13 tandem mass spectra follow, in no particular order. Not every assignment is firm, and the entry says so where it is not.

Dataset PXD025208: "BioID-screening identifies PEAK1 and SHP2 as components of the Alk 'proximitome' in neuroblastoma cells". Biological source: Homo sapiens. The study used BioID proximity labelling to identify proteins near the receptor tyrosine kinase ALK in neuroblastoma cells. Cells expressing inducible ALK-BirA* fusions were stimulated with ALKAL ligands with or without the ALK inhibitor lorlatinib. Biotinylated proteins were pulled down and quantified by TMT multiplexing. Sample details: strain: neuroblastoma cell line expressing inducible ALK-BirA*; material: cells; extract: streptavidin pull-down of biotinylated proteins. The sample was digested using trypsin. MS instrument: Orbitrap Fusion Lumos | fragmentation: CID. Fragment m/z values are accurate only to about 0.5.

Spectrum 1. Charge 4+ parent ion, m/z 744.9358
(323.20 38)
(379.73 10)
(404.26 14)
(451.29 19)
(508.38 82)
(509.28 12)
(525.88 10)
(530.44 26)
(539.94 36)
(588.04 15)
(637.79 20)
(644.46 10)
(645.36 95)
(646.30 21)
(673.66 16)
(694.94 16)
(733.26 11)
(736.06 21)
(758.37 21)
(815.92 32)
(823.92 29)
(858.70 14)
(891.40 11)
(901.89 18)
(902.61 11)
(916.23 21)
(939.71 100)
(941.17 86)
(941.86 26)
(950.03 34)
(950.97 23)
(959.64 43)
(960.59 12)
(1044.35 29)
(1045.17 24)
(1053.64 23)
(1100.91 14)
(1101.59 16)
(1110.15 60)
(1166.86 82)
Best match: [+304.2071]-VLK[+304.2071]EPVNLEGDDTSLIHGK[+304.2071]
Match confidence: 0.99
Chemical formula: C114[13C]21H225N27[15N]6O40; Precursor mass error: +0.9 ppm; Cleavages seen: 12 of 18; Protein match: Sodium-dependent neutral amino acid transporter B(0)AT2 (SLC6A15, Q9H2J7); Observed mass: 2975.714 Da
Matched peaks: 451.29 = y1; 508.38 = y2; 645.36 = y3; 323.20 = y3++; 758.37 = y4; 379.73 = y4++; 588.04 = y8++; 673.66 = y10++; 950.03 = y15++; 858.70 = y18+++; 404.26 = b1; 539.94 = b4++; 637.79 = b6++; 694.94 = b7++; 815.92 = b9++; 959.64 = b12++; 1053.64 = b14++; 1110.15 = b15++; 1166.86 = b16++; 823.92 = b17+++; 941.17 = y15-H2O++; 530.44 = y7++ or y12+++; 901.89 = b11++ or y14++; 509.28 = y2 13C; 646.30 = y3 13C

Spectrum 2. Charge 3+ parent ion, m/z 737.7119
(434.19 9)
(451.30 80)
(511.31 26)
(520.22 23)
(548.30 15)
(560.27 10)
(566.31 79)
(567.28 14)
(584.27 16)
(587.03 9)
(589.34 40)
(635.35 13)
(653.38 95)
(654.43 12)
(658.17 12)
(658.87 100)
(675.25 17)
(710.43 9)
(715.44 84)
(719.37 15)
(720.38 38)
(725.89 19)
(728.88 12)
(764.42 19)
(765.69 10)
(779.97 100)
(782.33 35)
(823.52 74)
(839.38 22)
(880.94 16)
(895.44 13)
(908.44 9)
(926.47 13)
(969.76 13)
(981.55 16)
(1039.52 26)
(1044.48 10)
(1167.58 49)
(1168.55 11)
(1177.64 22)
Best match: [+304.2071]-EYLESLQC[+45.9877]LESDK[+304.2071]
Match confidence: 0.99
Chemical formula: C83[13C]14H157N17[15N]4O32S2; Precursor mass error: +1.9 ppm; Cleavages seen: 11 of 12; Observed mass: 2210.114 Da
Matched peaks: 451.30 = y1; 566.31 = y2; 653.38 = y3; 782.33 = y4; 895.44 = y5; 1044.48 = y6; 587.03 = y7++; 434.19 = b1; 710.43 = b3; 839.38 = b4; 926.47 = b5; 1039.52 = b6; 520.22 = b6++; 1167.58 = b7; 584.27 = b7++; 658.87 = b8++; 715.44 = b9++; 779.97 = b10++; 823.52 = b11++; 548.30 = y2-H2O; 635.35 = y3-H2O; 764.42 = y4-H2O; 908.44 = b5-H2O; 511.31 = b6-H2O++; 567.28 = y2 13C; 654.43 = y3 13C; 1168.55 = b7 13C

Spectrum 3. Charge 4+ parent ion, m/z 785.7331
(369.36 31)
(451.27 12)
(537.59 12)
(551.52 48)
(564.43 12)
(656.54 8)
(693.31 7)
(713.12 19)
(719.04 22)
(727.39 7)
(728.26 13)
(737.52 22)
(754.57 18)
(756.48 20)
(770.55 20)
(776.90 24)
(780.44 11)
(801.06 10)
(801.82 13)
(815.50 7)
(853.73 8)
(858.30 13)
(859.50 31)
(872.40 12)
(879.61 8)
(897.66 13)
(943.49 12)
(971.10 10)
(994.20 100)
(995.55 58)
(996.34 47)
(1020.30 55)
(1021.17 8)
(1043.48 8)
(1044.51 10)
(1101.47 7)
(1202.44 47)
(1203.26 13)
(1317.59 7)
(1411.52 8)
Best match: [+304.2071]-K[+304.2071]PGPLPSSLDDLK[+304.2071]VSELK[+304.2071]
Match confidence: 0.99
Chemical formula: C118[13C]28H247N25[15N]8O40; Precursor mass error: +0.7 ppm; Cleavages seen: 10 of 17; Protein match: Myocardin-related transcription factor B (MRTFB, Q9ULH7); Observed mass: 3138.903 Da
Matched peaks: 451.27 = y1; 564.43 = y2; 693.31 = y3; 780.44 = y4; 879.61 = y5; 656.54 = y6++; 713.12 = y7++; 770.55 = y8++; 1020.30 = y13++; 1202.44 = y17++; 801.82 = y17+++; 737.52 = b1; 369.36 = b1++; 551.52 = b5++; 801.06 = b10++; 858.30 = b11++; 754.57 = b13+++; 859.50 = b16+++; 897.66 = b17+++

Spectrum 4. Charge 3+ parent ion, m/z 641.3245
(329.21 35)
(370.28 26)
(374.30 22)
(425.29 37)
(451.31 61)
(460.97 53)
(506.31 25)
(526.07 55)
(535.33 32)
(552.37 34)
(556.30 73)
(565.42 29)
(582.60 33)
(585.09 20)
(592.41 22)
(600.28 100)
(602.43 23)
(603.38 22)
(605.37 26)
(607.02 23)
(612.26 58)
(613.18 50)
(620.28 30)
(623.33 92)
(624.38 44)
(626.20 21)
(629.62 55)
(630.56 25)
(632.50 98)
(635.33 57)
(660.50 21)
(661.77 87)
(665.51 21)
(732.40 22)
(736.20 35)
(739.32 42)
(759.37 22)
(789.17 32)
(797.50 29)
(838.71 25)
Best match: [+304.2071]-IQFVGAC[+45.9877]NPPTDPGR
Match confidence: 0.60
Observed mass: 1920.952 Da
Matched peaks: 329.21 = y3; 739.32 = y7; 370.28 = y7++; 535.33 = b7++; 592.41 = b8++; 797.50 = b12++; 665.51 = a3; 635.33 = precursor-H2O+++

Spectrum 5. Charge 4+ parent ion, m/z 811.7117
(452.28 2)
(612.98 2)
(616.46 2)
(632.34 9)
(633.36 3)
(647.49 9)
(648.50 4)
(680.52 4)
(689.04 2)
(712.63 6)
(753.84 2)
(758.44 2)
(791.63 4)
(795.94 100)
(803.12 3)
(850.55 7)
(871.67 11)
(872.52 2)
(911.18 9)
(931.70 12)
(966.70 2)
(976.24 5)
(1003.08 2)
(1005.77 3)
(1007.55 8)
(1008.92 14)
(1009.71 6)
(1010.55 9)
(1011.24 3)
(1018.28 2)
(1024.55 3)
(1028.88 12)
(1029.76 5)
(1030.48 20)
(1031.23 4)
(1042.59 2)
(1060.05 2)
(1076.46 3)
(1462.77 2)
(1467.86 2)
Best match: [+304.2071]-M[+15.9949]PSGK[+304.2071]VAQPTITDNK[+304.2071]DGTVTVR
Match confidence: 0.90
Chemical formula: C121[13C]21H242N32[15N]6O44S; Precursor mass error: +1.9 ppm; Cleavages seen: 5 of 21; Protein match: Filamin-A (FLNA, P21333); Observed mass: 3242.818 Da
Matched peaks: 632.34 = y6; 647.49 = y9++; 911.18 = y14++; 1010.55 = y16++; 931.70 = y21+++; 452.28 = b1; 712.63 = b8++; 976.24 = b13++; 871.67 = b16+++; 633.36 = y6 13C

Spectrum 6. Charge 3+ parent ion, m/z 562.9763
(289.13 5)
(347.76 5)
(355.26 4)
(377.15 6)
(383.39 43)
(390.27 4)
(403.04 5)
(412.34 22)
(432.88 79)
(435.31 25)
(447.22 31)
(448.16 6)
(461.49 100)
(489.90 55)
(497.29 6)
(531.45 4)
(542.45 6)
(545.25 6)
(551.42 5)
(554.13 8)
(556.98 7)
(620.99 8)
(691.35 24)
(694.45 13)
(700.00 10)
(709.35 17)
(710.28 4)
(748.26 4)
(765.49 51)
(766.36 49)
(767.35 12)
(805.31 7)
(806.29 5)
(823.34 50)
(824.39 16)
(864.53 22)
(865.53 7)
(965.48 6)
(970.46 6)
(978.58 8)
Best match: [+304.2071]-LLYAVGGFDGTNR
Match confidence: 0.99
Chemical formula: C70[13C]7H120N18[15N]2O22; Precursor mass error: +0.5 ppm; Cleavages seen: 8 of 12; Protein match: Kelch-like ECH-associated protein 1 (KEAP1, Q14145); Observed mass: 1685.907 Da
Matched peaks: 289.13 = y2; 447.22 = y4; 709.35 = y6; 355.26 = y6++; 823.34 = y8; 412.34 = y8++; 497.29 = y10++; 531.45 = b2; 694.45 = b3; 765.49 = b4; 864.53 = b5; 432.88 = b5++; 461.49 = b6++; 978.58 = b7; 489.90 = b7++; 620.99 = b9++; 700.00 = b11++; 545.25 = y5-NH3; 805.31 = y8-H2O; 383.39 = y7++ or b4++; 556.98 = precursor-H2O+++; 448.16 = y4 13C; 710.28 = y6 13C; 824.39 = y8 13C; 865.53 = b5 13C

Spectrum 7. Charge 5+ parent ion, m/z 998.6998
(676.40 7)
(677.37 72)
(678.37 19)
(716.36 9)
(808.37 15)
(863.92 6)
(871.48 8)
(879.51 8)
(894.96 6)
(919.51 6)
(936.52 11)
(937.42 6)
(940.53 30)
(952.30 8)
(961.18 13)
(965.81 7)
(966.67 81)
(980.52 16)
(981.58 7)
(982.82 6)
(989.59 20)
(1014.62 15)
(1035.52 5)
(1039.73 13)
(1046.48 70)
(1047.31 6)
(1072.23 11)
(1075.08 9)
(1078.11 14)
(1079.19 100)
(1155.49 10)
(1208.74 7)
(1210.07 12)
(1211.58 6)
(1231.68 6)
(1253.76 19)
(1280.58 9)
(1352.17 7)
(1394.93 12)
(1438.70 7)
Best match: [+304.2071]-ANTSGDFEK[+304.2071]DDDAYK[+304.2071]TEDSDDIHFEPVVQMPEK[+304.2071]
Match confidence: 0.90
Chemical formula: C193[13C]28H338N44[15N]8O75S; Precursor mass error: -0.6 ppm; Cleavages seen: 8 of 32; Observed mass: 4988.463 Da
Matched peaks: 677.37 = y3; 808.37 = y4; 936.52 = y5; 1035.52 = y6; 1231.68 = y8; 879.51 = y12++; 894.96 = b11++; 952.30 = b12++; 1253.76 = b25+++; 1352.17 = b28+++; 1394.93 = b29+++; 919.51 = y5-NH3; 980.52 = b7-NH3; 937.42 = y5 13C; 981.58 = b7-NH3 13C

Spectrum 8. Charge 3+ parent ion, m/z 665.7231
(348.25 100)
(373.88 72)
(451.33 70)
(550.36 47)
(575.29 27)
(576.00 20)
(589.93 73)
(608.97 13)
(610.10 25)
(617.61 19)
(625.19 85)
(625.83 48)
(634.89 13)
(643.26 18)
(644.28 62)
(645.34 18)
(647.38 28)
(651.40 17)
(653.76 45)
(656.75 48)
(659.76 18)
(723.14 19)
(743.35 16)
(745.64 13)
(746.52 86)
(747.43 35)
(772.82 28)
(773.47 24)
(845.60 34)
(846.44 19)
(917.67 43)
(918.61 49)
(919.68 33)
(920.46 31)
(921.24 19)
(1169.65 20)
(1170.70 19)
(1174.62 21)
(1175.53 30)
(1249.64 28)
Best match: [+304.2071]-TVNQQTMAAPVVK[+304.2071]
Match confidence: 0.90
Chemical formula: C75[13C]14H153N19[15N]4O25S; Precursor mass error: -0.3 ppm; Cleavages seen: 4 of 12; Protein match: Protein PRRC2C (PRRC2C, Q9Y520); Observed mass: 1994.147 Da
Matched peaks: 451.33 = y1; 550.36 = y2; 746.52 = y4; 373.88 = y4++; 589.93 = b8++; 1249.64 = b9; 625.83 = b9++; 772.82 = b12++; 659.76 = precursor-H2O+++

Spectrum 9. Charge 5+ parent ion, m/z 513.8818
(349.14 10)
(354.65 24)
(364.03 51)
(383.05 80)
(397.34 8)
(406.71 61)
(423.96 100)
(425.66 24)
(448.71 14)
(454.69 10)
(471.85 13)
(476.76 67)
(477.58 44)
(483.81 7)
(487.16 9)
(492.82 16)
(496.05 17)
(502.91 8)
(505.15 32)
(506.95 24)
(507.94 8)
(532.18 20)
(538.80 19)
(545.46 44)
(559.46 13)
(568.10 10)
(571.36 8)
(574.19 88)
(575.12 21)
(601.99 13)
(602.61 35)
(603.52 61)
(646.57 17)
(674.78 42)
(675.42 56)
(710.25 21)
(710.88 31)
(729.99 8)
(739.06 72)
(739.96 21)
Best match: [+304.2071]-K[+304.2071]SQHGAGSSVGDASRPPYR
Match confidence: 0.99
Chemical formula: C97[13C]14H179N31[15N]4O34; Precursor mass error: +0.8 ppm; Cleavages seen: 9 of 18; Protein match: Breakpoint cluster region protein (BCR, P11274); Observed mass: 2564.373 Da
Matched peaks: 532.18 = y4; 423.96 = y7++; 559.46 = y10++; 602.61 = y11++; 646.57 = y12++; 674.78 = y13++; 710.25 = y14++; 739.06 = y15++; 538.80 = y16+++; 476.76 = b3++; 545.46 = b4++; 483.81 = b9+++; 729.99 = y15-H2O++; 574.19 = b12+++ or b5++

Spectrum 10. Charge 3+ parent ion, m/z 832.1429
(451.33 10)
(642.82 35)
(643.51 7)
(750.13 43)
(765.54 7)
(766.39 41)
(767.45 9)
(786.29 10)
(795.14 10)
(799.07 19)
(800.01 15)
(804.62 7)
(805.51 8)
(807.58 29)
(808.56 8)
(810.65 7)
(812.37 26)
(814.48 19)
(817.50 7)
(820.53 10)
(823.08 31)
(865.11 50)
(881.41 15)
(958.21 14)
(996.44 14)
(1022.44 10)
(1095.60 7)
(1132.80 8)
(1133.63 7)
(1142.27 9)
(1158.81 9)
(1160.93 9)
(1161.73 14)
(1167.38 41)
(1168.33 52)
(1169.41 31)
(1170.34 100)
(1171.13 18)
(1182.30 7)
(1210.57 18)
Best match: [+304.2071]-K[+304.2071]K[+304.2071]DVDDDGEEK[+304.2071]
Match confidence: 0.99
Chemical formula: C83[13C]28H184N18[15N]8O36; Precursor mass error: -0.0 ppm; Cleavages seen: 6 of 10; Protein match: ATP-binding cassette sub-family F member 1 (ABCF1, Q8NE71); Observed mass: 2493.407 Da
Matched peaks: 451.33 = y1; 766.39 = y4; 881.41 = y5; 996.44 = y6; 1210.57 = y8; 642.82 = b3++; 750.13 = b5++; 807.58 = b6++; 865.11 = b7++; 958.21 = b9++; 1022.44 = b10++; 767.45 = y4 13C

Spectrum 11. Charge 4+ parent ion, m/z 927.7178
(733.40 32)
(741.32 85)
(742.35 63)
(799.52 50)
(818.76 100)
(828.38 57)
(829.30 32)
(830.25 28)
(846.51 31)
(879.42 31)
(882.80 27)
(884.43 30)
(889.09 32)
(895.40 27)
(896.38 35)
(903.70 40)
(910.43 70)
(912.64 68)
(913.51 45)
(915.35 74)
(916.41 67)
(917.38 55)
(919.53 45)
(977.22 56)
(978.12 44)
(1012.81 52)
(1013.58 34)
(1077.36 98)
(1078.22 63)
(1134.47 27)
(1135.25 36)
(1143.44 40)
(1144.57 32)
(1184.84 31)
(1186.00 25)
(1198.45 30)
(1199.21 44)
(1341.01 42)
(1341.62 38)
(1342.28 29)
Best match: [+304.2071]-WEIIAEDETK[+304.2071]EAENQGLDISSPGMSGHR
Match confidence: 0.99
Chemical formula: C146[13C]14H253N39[15N]4O55S; Precursor mass error: +0.7 ppm; Cleavages seen: 9 of 27; Protein match: Transcription initiation factor TFIID subunit 7 (TAF7, Q15545); Observed mass: 3706.842 Da
Matched peaks: 741.32 = y7; 828.38 = y8; 915.35 = y9; 1143.44 = y11; 733.40 = b3; 846.51 = b4; 912.64 = b10++; 977.22 = b11++; 1134.47 = b14++; 829.30 = y8 13C; 1144.57 = y11 13C

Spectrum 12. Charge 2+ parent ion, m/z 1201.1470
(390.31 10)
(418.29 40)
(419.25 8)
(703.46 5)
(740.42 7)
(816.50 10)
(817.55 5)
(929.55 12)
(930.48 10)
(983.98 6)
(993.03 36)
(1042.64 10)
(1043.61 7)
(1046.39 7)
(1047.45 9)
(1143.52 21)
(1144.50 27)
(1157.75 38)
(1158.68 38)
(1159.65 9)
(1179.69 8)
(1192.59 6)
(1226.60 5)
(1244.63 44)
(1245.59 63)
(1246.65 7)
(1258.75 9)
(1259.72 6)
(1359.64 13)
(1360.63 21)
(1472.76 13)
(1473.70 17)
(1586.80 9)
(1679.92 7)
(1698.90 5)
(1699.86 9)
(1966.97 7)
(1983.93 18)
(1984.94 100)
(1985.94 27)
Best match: [+304.2071]-IPGMLIIDTPGHESFSNLR
Match confidence: 0.90
Chemical formula: C101[13C]7H174N26[15N]2O31S; Precursor mass error: -0.1 ppm; Cleavages seen: 8 of 18; Protein match: Eukaryotic translation initiation factor 5B (EIF5B, O60841); Observed mass: 2400.279 Da
Matched peaks: 1046.39 = y9; 1143.52 = y10; 1244.63 = y11; 1359.64 = y12; 1472.76 = y13; 1698.90 = y15; 1983.93 = y18; 418.29 = b1; 703.46 = b4; 816.50 = b5; 929.55 = b6; 1042.64 = b7; 1157.75 = b8; 1258.75 = b9; 1226.60 = y11-H2O; 1966.97 = y18-NH3; 390.31 = a1; 419.25 = b1 13C; 817.55 = b5 13C; 1043.61 = b7 13C; 1259.72 = b9 13C

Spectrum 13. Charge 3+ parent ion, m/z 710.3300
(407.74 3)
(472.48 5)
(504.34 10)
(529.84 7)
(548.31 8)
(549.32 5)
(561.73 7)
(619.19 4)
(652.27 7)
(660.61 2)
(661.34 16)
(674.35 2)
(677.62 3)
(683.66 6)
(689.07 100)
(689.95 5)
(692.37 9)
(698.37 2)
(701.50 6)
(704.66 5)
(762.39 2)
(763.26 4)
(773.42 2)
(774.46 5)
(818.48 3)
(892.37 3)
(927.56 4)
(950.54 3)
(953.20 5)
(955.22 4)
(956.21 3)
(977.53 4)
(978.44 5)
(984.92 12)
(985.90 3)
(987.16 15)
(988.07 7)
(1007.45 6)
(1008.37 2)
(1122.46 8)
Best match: [+304.2071]-NTNEEDDEVREAM[+15.9949]TR
Match confidence: 0.99
Chemical formula: C77[13C]7H138N24[15N]2O36S; Precursor mass error: +0.9 ppm; Cleavages seen: 5 of 14; Protein match: Double-strand break repair protein MRE11 (MRE11, P49959); Observed mass: 2127.968 Da
Matched peaks: 504.34 = y8++; 619.19 = y10++; 683.66 = y11++; 763.26 = b4; 892.37 = b5; 818.48 = b11++; 927.56 = b13++